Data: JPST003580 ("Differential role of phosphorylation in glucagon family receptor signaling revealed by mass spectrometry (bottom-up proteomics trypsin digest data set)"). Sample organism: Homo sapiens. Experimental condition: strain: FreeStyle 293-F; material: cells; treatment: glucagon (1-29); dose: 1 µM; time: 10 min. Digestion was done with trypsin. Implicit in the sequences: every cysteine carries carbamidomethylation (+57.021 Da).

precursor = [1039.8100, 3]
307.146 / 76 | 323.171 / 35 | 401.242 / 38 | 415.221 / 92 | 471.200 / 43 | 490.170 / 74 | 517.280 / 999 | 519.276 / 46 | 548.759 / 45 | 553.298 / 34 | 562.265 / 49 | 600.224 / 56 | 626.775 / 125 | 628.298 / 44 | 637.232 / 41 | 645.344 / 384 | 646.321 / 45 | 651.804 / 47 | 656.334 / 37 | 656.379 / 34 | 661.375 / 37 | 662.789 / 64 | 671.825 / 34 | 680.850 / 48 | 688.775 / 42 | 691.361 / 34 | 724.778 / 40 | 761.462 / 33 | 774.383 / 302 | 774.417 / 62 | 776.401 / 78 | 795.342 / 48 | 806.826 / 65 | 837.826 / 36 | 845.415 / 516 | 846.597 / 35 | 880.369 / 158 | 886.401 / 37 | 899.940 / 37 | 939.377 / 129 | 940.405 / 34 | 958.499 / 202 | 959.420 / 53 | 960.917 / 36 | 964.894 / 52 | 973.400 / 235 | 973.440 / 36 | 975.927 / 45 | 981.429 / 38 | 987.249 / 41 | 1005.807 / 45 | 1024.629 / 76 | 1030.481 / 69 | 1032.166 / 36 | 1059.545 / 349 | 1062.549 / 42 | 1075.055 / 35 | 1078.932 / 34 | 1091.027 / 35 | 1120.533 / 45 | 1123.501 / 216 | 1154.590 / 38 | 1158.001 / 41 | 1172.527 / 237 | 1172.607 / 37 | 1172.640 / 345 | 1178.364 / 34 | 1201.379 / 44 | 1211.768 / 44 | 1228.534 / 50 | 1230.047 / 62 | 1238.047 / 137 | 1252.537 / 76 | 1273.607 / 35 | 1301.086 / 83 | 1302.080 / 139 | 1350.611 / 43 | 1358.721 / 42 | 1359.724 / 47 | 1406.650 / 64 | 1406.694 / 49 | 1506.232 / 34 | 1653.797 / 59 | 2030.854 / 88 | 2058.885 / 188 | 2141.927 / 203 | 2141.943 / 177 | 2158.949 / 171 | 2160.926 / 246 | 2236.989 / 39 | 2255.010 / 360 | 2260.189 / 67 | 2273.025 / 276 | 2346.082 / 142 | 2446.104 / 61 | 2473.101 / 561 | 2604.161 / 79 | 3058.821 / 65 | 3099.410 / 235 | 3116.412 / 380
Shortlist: {"TQDHDENVALEACEFWLTLAEQPICK": "confident"}
Modified residues: only the fixed ones; Monoisotopic mass: 3116.4219 Da; Error: -4.4 ppm; Explained intensity: 59%; Bonds covered: 13 of 25; Protein: Transportin-2 (TNPO2, O14787); Measured neutral mass: 3116.408 Da; Order not fixed by the main ion series: T1-V8, A9-L10, A12-E14, P23-I24, C25-K26
Labelled peaks: y2 307.146 | y5^2+ 323.171 | internal TLAE 415.221 | y4 517.280 | b10^2+ 562.265 | b11^2+ 626.775 | y5 645.344 | y6 774.383 | b14^2+ 806.826 | y7 845.415 | b15^2+ 880.369 | b8 939.377 | y8 958.499 | b16-NH3^2+ 964.894 | b16^2+ 973.400 | y9 1059.545 | b10 1123.501 | b20^2+ 1172.527 | y10 1172.640 | b21-NH3^2+ 1228.534 | b11 1252.537 | b22^2+ 1301.086 | y11 1358.721 | y11 iso1 1359.724 | b17 2058.885 | b18-H2O 2141.927 | b19-H2O 2255.010 | b19 2273.025 | b21 2473.101